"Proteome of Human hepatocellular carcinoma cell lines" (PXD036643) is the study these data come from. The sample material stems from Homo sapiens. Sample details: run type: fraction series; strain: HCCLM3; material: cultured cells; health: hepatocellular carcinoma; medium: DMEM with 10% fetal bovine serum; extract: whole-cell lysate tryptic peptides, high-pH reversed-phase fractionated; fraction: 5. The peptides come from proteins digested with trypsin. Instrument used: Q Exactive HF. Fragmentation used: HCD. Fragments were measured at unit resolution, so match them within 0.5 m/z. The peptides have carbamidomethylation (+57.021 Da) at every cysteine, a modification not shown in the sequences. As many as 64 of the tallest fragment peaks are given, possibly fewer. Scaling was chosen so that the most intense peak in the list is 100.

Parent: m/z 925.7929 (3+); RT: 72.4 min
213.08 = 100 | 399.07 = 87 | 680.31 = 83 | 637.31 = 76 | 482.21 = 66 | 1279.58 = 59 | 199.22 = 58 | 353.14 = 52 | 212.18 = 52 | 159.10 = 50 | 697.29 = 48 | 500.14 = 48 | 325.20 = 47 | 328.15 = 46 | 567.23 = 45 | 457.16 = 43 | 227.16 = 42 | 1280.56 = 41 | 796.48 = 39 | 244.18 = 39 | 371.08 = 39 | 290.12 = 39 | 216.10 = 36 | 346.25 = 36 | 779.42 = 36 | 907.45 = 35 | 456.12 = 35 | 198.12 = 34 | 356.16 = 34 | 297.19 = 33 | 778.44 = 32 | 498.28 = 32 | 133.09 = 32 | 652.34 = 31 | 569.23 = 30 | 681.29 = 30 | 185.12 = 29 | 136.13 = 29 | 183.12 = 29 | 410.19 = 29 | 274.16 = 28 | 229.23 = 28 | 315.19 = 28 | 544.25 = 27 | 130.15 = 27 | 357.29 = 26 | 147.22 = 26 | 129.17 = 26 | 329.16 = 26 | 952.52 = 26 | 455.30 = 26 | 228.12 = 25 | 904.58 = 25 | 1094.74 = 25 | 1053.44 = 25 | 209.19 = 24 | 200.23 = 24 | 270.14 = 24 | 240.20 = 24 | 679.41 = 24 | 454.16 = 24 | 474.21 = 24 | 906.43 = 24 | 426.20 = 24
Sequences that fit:
1) QPFPNIVQLGLCEPETSEVYQQAK [90%]
Modified residues: only the fixed ones
Elemental formula: C123H191N31O40S
Calculated mass: 2774.3585 Da
Bond coverage: 10 of 23
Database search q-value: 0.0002
Source protein: Apoptotic protease-activating factor 1 (APAF1, O14727)
Position in protein: 558-581
Measured neutral mass: 2774.357 Da
Residues whose order the peaks leave open: Q1-I6, Q8-G10, L11-E13, P14-E15, S17-V19, Q22-A23
Explained peaks: y5 637.31, y11 1279.58, b6 697.29, y3-H2O 328.15, y11 isotope 1280.56, b7 796.48, y3 346.25, a2 198.12, b7-H2O 778.44, immonium Y 136.13, y1-NH3 130.15, y1 147.22, y1-H2O 129.17, y8 952.52, b10 1094.74, y9 1053.44, b2-NH3 209.19, b6-H2O 679.41, y4 474.21, b8-H2O 906.43